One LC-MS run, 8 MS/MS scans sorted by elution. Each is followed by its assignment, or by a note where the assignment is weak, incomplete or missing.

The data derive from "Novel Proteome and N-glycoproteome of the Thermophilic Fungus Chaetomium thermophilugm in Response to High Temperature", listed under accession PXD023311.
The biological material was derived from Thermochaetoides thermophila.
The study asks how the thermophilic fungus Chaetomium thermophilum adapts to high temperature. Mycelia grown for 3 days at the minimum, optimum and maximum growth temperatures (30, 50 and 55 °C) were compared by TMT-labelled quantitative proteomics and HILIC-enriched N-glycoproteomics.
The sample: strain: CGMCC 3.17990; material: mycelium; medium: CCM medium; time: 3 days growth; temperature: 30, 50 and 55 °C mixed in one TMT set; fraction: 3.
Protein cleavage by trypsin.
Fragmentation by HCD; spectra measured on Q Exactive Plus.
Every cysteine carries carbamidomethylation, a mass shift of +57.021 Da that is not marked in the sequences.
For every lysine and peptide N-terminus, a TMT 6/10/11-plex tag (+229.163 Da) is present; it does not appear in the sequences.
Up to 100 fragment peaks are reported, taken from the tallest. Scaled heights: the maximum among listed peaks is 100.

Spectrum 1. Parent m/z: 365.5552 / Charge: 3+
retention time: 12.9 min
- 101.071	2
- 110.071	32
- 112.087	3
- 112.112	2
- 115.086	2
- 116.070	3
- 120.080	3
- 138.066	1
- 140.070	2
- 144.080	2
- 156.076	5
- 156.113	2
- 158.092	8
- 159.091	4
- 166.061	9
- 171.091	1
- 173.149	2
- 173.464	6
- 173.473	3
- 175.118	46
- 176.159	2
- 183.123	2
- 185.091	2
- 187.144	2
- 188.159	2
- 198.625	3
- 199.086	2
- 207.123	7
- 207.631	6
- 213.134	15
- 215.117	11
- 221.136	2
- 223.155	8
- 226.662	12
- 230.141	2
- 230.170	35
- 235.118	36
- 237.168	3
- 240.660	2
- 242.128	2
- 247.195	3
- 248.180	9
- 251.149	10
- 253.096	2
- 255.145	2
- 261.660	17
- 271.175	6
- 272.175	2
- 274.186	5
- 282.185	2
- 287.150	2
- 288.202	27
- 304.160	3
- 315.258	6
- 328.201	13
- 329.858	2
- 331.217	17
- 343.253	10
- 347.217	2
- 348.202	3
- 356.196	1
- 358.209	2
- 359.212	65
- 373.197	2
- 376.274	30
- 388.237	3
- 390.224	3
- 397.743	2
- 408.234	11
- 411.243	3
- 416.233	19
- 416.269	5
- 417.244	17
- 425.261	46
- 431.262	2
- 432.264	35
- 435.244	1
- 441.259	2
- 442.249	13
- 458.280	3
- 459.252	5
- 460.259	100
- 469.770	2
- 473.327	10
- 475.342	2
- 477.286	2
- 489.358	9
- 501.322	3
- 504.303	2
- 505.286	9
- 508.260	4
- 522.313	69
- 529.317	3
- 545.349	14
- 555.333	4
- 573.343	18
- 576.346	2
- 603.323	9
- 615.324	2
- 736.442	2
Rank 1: ETIPHLR
Probability: 95%
Calculated monoisotopic mass: 1093.6447 Da
Mass error: -0.8 ppm
Taxon: Chaetomium thermophilum
Neutral mass: 1093.644 Da
Residues the ladder does not order: none
Peak labels:
460.259,b2
522.313,y4
359.212,b1
175.118,y1
425.261,y3
235.118,internal PH
230.170,cleaved tag
432.264,a2
110.071,imm H
288.202,y2
573.343,b3
261.660,y4^2
331.217,a1
213.134,y3^2
545.349,a3
442.249,b2-H2O
408.234,y3-NH3
251.149,internal HL
505.286,y4-NH3
223.155,internal HL-CO
158.092,y1-NH3
207.123,internal PH-CO
271.175,y2-NH3
555.333,b3-H2O
348.202,internal IPH
112.087,imm R-NH3
504.303,y4-H2O
736.442,y6

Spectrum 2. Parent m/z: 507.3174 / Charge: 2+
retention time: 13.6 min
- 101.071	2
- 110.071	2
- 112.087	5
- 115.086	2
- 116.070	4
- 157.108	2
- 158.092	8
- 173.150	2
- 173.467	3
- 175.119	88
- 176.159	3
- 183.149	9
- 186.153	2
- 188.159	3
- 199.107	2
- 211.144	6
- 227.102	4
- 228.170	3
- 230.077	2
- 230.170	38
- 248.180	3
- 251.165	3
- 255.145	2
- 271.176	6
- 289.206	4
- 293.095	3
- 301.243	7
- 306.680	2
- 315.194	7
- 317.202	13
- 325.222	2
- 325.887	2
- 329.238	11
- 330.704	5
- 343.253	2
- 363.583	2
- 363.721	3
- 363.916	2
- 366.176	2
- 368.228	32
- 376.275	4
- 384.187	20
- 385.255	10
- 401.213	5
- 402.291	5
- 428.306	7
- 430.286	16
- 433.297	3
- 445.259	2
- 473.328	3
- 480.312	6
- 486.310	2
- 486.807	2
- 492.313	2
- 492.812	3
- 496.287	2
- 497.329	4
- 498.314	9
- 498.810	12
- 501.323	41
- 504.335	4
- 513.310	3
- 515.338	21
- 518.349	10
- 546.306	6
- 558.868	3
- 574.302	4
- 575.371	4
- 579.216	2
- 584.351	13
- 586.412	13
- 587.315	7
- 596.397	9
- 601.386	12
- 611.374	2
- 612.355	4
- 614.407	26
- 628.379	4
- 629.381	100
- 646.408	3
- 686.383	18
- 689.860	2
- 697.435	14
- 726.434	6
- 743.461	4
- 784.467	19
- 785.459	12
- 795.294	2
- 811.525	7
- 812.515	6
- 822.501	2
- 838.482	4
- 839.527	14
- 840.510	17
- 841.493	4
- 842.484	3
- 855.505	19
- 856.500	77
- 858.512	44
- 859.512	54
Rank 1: SIAQPLR
Probability: 95%
Calculated monoisotopic mass: 1012.6232 Da
Mass error: -2.9 ppm
Taxon: Chaetomium thermophilum
Neutral mass: 1012.620 Da
Residues the ladder does not order: none
Peak labels:
629.381,b4
175.119,y1
501.323,b3
230.170,cleaved tag
368.228,y3-NH3
430.286,b2
697.435,y6
317.202,b1
584.351,y5
601.386,a4
498.810,prec-NH3^2
385.255,y3
498.314,prec-H2O^2
158.092,y1-NH3
726.434,b5
271.176,y2-NH3
402.291,a2
112.087,imm R-NH3
612.355,b4-NH3
289.206,a1
473.328,a3
513.310,y4
496.287,y4-NH3
157.108,y1-H2O
611.374,b4-H2O
101.071,imm Q

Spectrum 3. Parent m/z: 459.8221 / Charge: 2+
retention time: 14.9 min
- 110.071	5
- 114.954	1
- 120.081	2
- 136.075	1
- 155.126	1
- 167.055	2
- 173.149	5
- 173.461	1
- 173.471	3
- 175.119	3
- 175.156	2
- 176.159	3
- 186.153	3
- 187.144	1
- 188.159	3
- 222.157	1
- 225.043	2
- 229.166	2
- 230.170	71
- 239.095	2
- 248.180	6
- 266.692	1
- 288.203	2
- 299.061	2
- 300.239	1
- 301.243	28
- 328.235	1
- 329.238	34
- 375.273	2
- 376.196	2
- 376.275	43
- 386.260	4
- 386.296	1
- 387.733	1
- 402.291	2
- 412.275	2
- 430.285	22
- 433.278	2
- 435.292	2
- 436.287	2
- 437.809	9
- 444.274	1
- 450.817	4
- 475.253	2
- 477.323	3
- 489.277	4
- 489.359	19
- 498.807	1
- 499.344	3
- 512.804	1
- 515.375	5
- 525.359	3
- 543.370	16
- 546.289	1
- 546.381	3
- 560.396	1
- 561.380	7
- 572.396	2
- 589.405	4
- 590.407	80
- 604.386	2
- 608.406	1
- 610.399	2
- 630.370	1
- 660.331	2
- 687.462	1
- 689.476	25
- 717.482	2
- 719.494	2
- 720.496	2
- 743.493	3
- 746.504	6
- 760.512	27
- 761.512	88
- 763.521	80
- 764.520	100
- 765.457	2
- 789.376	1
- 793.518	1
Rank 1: not identified
Neutral mass: 917.630 Da

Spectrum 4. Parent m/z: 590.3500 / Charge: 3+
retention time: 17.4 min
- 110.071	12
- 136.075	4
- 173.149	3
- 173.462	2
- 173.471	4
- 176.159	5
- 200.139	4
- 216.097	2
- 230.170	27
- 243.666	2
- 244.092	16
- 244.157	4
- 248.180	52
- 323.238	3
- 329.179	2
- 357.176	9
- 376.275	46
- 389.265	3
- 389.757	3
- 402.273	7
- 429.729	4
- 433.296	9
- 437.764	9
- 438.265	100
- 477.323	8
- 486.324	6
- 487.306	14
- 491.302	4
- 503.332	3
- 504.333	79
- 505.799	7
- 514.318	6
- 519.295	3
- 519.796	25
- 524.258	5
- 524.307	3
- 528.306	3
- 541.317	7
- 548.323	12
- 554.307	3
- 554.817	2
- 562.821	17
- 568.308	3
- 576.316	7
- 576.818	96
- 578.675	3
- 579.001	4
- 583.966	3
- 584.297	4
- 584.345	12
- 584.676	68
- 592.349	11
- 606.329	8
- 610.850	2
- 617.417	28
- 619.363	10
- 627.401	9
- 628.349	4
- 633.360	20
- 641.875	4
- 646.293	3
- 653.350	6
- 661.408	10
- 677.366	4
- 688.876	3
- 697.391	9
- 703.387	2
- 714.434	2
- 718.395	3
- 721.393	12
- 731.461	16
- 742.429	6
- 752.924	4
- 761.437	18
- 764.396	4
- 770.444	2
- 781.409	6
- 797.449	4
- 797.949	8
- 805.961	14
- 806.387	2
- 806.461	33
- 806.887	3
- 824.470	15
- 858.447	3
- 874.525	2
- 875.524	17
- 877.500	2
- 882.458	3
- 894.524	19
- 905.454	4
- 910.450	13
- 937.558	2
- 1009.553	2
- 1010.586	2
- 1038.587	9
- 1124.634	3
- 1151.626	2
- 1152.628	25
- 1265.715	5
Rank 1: unassigned
Neutral mass: 1768.028 Da

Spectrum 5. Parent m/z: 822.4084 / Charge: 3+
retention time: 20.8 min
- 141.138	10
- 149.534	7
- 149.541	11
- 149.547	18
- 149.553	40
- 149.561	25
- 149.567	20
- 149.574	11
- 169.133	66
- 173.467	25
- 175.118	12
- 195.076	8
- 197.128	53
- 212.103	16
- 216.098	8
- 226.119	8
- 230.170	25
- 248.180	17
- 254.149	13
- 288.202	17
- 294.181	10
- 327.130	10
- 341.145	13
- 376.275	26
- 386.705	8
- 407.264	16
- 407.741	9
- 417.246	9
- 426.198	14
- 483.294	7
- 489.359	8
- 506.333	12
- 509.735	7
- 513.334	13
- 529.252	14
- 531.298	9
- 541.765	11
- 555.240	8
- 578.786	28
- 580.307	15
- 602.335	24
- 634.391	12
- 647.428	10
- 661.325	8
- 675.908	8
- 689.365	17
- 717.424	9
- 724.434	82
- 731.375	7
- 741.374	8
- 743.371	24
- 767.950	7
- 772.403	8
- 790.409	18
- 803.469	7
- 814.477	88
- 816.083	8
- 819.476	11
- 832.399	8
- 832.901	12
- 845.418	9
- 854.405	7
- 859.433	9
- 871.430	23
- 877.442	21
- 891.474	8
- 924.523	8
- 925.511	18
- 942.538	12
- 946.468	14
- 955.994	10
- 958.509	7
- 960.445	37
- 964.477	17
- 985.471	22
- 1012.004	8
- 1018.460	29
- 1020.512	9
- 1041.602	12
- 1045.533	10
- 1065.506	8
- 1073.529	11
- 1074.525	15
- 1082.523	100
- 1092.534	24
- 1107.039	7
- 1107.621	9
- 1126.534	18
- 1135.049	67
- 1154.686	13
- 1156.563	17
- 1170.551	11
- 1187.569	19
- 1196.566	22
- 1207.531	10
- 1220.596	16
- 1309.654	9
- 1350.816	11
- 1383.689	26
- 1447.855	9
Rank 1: HMQNYDPQDPSFESALK
Probability: 45%
Neutral mass: 2464.203 Da
Peak labels:
1018.460,b6
376.275,y1
230.170,cleaved tag
647.428,y4
1107.621,y8
489.359,y2
509.735,b6^2

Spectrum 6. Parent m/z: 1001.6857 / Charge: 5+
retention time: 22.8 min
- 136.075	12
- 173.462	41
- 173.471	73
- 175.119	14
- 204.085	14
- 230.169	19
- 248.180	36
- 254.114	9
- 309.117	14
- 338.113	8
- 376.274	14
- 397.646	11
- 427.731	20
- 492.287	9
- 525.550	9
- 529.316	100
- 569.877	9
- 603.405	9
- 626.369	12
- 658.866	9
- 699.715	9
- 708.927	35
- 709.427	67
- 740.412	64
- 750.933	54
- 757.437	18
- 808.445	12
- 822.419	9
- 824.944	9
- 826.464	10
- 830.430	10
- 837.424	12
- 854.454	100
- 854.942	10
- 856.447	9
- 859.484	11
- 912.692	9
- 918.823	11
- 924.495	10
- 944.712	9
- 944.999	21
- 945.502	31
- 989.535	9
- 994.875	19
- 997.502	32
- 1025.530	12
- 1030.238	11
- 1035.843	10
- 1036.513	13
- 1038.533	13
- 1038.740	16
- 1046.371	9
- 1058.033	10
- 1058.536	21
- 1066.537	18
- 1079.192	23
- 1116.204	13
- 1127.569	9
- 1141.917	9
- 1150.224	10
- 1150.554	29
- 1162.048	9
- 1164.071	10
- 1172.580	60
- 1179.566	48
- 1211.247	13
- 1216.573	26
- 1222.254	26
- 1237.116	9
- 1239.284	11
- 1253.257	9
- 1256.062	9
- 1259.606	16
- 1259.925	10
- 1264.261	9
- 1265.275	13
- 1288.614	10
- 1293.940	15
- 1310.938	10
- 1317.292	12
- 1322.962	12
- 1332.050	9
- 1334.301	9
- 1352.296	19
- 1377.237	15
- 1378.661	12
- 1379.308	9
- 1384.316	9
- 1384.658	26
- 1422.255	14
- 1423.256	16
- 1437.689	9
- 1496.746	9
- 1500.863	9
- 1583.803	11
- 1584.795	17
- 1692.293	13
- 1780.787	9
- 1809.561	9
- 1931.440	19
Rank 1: ALDPNNPSSSQQSSQEDKCEPDQDCIDAIKENEAVIER
Probability: 99%
Calculated monoisotopic mass: 5003.3969 Da
Mass error: -1.0 ppm
Taxon: Chaetomium thermophilum
Neutral mass: 5003.392 Da
Residues the ladder does not order: A1-D3, P7-S8, S10-Q11, S14-E16, K18-C19, P21-D22, Q23-D24, C25-I26, A28-I29, K30-E31, N32-E37
Peak labels:
854.454,b6
529.316,b3
740.412,b5
1172.580,y18^2
750.933,y11^2
1179.566,y26^3
997.502,y21^3
945.502,y14^2 iso1
1150.554,y25^3
1222.254,y27^3
1384.658,y32^3 iso1
1058.536,y16-NH3^2 iso1
944.999,y14^2
230.169,cleaved tag
1931.440,y29-H2O^2
1066.537,y16^2
1293.940,y29^3
175.119,y1
1038.533,b8
626.369,b4
1322.962,y30^3
837.424,b6-NH3
808.445,y12^2
826.464,a6
830.430,y7
1035.843,y22^3
1058.033,y16-NH3^2
1164.071,y18-NH3^2
1237.116,y19^2
1384.316,y32^3
1500.863,y11
658.866,y9^2

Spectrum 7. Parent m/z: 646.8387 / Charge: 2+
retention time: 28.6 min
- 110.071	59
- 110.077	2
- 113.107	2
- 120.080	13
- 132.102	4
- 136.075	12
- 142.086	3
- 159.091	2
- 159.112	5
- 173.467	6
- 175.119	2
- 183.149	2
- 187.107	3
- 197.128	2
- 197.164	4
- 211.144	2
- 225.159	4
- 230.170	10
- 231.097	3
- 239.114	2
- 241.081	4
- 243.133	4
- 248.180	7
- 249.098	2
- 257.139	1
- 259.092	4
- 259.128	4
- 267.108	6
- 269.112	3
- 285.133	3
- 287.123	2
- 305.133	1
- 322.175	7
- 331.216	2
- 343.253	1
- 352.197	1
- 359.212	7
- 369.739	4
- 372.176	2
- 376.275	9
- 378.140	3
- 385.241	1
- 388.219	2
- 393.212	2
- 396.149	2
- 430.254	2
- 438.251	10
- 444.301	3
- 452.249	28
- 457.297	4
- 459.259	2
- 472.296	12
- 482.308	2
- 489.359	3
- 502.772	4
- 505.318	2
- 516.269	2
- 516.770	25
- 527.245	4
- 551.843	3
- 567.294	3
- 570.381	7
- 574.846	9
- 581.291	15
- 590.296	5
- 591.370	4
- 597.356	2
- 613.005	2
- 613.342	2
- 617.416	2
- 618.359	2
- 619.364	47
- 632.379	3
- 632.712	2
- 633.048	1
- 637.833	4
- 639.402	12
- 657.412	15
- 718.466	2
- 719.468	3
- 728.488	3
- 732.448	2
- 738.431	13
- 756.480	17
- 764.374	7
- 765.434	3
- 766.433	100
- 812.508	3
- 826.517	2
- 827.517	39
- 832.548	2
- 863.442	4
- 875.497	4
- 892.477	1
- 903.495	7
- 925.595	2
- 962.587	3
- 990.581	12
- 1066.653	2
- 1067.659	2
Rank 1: EIFFHEEL
Probability: 75%
Neutral mass: 1291.663 Da
Peak labels:
766.433,b4
110.071,imm H
619.364,b3
452.249,b5^2
516.770,b6^2
581.291,b7^2
120.080,imm F
472.296,b2
230.170,cleaved tag
903.495,b5
359.212,b1
267.108,internal HE
527.245,y4
132.102,y1
591.370,a3
241.081,internal EE-H2O
637.833,prec-H2O^2
243.133,y2-H2O
875.497,a5
259.092,internal EE
378.140,internal HEE-H2O
285.133,internal FH
231.097,internal EE-CO
444.301,a2
239.114,internal HE-CO
249.098,internal HE-H2O
396.149,internal HEE
331.216,a1
372.176,y3-H2O
257.139,internal FH-CO

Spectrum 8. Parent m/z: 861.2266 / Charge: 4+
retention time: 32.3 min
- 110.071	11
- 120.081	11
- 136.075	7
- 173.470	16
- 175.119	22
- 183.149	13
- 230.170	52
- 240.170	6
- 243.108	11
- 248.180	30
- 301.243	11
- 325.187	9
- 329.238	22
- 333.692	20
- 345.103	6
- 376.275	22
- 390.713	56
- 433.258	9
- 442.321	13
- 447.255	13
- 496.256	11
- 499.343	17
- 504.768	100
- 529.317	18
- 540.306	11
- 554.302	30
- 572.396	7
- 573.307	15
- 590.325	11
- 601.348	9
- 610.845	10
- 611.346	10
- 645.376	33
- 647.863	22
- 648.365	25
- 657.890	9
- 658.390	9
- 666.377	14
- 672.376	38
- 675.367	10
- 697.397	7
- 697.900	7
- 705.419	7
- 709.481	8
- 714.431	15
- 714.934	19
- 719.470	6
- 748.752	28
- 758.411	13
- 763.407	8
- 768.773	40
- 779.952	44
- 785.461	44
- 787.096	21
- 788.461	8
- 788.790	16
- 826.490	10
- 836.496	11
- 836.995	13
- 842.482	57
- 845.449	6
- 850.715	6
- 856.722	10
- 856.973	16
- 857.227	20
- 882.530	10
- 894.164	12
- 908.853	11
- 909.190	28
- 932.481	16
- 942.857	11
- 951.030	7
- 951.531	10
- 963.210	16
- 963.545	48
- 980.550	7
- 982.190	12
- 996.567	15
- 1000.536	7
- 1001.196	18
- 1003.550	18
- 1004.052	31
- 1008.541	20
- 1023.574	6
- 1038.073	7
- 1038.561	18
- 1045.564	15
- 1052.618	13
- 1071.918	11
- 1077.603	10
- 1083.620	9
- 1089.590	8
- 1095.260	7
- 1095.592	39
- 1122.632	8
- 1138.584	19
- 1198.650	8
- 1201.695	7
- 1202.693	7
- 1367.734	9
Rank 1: VLGPITSADDFKKEDFEVFLQAER
Probability: 90%
Calculated monoisotopic mass: 3440.8800 Da
Mass error: -0.8 ppm
Taxon: Chaetomium thermophilum
Neutral mass: 3440.877 Da
Residues the ladder does not order: P4-I5, T6-D9, F11-D15, F16-V18, Q21-E23
Peak labels:
230.170,cleaved tag
768.773,b15^3
748.752,y14^3
175.119,y1
329.238,b1
787.096,y15^3
857.227,prec-NH3^4 iso1
1138.584,y9
1038.561,y23^3
499.343,b3
856.973,prec-NH3^4
442.321,b2
120.081,imm F
301.243,a1
942.857,b19^3
856.722,prec-H2O^4
1083.620,b9
1198.650,b10
1122.632,y14^2
763.407,y6
709.481,b5
980.550,b20^3
845.449,y7-NH3